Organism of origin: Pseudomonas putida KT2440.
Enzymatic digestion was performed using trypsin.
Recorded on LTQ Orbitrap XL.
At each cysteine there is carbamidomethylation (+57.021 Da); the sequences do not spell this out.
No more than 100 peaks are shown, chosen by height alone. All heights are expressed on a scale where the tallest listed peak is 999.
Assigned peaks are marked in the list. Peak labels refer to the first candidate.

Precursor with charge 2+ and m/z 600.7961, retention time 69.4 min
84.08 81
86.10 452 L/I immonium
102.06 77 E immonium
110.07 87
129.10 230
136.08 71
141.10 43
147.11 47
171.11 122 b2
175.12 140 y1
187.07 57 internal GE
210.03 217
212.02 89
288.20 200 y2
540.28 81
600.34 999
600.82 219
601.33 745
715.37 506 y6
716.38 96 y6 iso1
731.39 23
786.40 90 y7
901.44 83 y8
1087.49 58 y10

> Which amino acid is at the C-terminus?
Arginine, symbol R.

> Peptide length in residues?
A total of 11 residues.

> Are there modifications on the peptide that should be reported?
None.

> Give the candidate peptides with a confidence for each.
LGEDAPNTDLR
How sure: 99%
Next best: none

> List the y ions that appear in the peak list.
y1, y2, y6, y7, y8 and y10.

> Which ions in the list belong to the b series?
b2.

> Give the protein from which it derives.
Transcriptional regulator, LysR family (PP_1942, Q88LJ0), residues 119 to 129.

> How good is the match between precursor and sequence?
With a calculated m/z of 600.7964, the error comes to -0.5 ppm.